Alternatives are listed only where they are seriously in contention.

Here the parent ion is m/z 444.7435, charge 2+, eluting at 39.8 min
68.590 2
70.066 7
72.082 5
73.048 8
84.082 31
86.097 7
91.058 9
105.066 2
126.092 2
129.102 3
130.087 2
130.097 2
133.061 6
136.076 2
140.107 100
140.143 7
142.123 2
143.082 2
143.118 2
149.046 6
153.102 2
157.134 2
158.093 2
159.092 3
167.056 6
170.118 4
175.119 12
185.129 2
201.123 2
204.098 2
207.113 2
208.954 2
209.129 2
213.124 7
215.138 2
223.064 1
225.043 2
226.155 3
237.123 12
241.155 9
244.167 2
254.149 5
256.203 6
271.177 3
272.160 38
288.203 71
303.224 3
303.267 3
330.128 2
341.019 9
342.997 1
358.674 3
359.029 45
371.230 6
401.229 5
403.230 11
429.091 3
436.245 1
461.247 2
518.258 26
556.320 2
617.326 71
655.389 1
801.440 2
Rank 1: SK(prop)VDDLR
Posterior probability: 90%
Monoisotopic mass: 887.4712 Da
Mass error: +1.4 ppm
Bonds covered: 6 of 6
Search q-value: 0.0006
Precursor neutral mass: 887.472 Da
Order taken from the database: none
Labelled peaks:
72.08 imm V
86.10 imm L/I
158.09 y1-NH3
175.12 y1
244.17 a2
254.15 b2-H2O
271.18 y2-NH3
272.16 b2
288.20 y2
330.13 internal-VDD
371.23 b3
401.23 y6(2+)
403.23 y3
518.26 y4
617.33 y5
801.44 y6

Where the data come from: The sample derives from Homo sapiens. Recorded for this sample: strain: U2OS; material: cells (histone gel bands from total extract). The proteins had been digested by trypsin. Run on Q Exactive HF, fragmented with HCD.